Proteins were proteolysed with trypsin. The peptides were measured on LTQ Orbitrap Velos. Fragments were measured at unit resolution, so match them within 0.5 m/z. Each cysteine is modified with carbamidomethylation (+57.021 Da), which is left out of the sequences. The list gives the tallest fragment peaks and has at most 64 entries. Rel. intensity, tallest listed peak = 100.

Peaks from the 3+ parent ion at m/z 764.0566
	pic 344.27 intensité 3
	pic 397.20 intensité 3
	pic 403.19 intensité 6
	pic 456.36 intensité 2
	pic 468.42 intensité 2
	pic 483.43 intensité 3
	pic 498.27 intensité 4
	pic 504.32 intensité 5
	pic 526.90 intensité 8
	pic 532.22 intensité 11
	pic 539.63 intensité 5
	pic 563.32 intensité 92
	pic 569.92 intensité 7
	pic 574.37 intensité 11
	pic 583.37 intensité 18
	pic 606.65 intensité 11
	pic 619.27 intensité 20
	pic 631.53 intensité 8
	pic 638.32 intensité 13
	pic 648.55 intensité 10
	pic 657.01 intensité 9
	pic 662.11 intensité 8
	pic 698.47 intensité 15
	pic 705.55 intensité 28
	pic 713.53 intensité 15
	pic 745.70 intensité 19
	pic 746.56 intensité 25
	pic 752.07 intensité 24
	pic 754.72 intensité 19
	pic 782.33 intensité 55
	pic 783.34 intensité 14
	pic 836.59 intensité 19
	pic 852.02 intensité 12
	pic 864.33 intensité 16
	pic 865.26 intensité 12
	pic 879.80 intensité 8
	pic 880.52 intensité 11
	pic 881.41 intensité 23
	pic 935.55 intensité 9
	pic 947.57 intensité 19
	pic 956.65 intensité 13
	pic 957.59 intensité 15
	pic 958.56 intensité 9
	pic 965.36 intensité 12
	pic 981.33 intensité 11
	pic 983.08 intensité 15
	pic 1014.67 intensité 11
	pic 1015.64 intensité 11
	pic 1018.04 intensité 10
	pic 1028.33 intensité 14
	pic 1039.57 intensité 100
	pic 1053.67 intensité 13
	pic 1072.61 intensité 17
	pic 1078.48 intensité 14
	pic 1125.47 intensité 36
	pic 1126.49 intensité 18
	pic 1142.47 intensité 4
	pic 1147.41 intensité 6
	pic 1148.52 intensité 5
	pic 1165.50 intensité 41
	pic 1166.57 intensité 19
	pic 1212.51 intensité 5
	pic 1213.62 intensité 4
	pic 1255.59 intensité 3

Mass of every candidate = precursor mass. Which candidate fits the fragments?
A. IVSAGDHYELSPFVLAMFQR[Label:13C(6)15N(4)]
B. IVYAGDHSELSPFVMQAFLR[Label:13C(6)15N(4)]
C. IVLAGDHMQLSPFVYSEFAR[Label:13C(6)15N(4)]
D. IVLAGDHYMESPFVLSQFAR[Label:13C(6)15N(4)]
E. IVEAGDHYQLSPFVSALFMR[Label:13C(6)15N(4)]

Best fit: C

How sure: 99%
Peak labels: 1039.57 -> y18 2+, 563.32 -> y9 2+, 782.33 -> y6, 1165.50 -> b11, 1125.47 -> y9, 705.55 -> b13 2+, 881.41 -> y7, 619.27 -> y5, 1166.57 -> b11 isotope, 836.59 -> b15 2+, 947.57 -> y16 2+, 754.72 -> b14 2+, 1126.49 -> y9 isotope, 583.37 -> b11 2+, 864.33 -> y7-NH3, 983.08 -> y17 2+, 1078.48 -> b10, 783.34 -> y6 isotope, 1028.33 -> y8, 1053.67 -> b19 2+, 965.36 -> b9, 532.22 -> y4, 606.65 -> y10 2+, 574.37 -> b11-H2O 2+, 1018.04 -> b18 2+, 935.55 -> b17-H2O 2+, 879.80 -> b16 2+, 403.19 -> y3, 539.63 -> b10 2+, 1212.51 -> y10, 1213.62 -> y10 isotope, 483.43 -> b9 2+, 397.20 -> b4